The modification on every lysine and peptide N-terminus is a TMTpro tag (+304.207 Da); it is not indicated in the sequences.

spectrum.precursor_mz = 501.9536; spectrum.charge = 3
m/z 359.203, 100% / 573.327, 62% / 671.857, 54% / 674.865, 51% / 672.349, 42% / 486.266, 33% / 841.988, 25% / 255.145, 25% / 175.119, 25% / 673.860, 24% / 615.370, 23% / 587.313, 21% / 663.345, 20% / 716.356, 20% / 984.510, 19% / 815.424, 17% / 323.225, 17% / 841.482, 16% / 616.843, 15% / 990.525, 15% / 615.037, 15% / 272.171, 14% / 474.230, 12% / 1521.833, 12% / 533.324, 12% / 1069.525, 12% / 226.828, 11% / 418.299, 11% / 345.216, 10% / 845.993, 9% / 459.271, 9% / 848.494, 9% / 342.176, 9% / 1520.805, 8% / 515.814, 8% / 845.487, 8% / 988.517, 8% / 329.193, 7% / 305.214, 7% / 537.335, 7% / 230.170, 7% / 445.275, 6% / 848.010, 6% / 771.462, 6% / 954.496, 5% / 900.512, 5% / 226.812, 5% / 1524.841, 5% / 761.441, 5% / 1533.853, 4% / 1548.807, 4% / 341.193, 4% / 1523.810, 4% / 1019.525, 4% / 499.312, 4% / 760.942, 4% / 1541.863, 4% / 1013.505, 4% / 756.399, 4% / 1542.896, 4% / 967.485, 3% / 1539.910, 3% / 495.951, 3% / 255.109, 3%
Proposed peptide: IDRVEIDSPR, 99%
PTMs: only the fixed ones
Error: +0.8 ppm
Share of listed intensity explained: 48%
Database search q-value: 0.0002
Interpreted peaks: 175.12 = y1; 272.17 = y2; 359.20 = y3; 474.23 = y4; 587.31 = y5; 716.36 = y6; 815.42 = y7; 486.27 = y8++; 418.30 = b1; 533.32 = b2; 345.22 = b3++; 459.27 = b5++; 515.81 = b6++; 573.33 = b7++; 616.84 = b8++; 255.15 = y2-NH3; 341.19 = y3-H2O; 342.18 = y3-NH3; 954.50 = y8-NH3; 1069.53 = y9-NH3; 771.46 = b4-NH3; 900.51 = b5-NH3; 495.95 = prec-H2O+++; 305.21 = tag ion

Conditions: Cleaved with trypsin. Instrument used: Orbitrap Fusion Lumos.